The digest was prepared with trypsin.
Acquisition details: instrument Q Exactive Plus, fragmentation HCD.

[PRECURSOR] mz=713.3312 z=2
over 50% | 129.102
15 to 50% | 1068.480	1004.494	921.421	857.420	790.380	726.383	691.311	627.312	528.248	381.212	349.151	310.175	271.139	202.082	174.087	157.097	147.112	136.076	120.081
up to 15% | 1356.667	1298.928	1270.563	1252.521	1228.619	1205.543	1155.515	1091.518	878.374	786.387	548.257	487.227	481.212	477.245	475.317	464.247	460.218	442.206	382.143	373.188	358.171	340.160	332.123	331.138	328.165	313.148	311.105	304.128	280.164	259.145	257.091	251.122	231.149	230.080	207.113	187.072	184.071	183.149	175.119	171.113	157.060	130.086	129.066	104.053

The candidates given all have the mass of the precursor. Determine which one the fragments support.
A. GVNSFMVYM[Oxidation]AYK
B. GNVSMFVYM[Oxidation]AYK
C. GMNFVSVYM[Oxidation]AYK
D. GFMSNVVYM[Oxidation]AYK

A (GVNSFMVYM[Oxidation]AYK).

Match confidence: 99%
Fragment ions: imm(M) at 104.053, imm(F) at 120.081, a2 at 129.102, y1-NH3 at 130.086, imm(Y) at 136.076, y1 at 147.112, b2 at 157.097, internal-NS-CO at 174.087, internal-NS-H2O at 184.071, internal-NS at 202.082, b3 at 271.139, y2 at 310.175, internal-YM[Oxidation] at 311.105, internal-NSF-H2O at 331.138, b4-H2O at 340.160, internal-NSF at 349.151, b4 at 358.171, y3 at 381.212, internal-YM[Oxidation]A at 382.143, y4-CH4SO at 464.247, internal-VYM[Oxidation]A at 481.212, b5-H2O at 487.227, y4 at 528.248, y5-CH4SO at 627.312, y5 at 691.311, y6-CH4SO at 726.383, y6 at 790.380, y7-CH4SO at 857.420, y7 at 921.421, y8-CH4SO at 1004.494, y8 at 1068.480, y9-CH4SO at 1091.518, y9 at 1155.515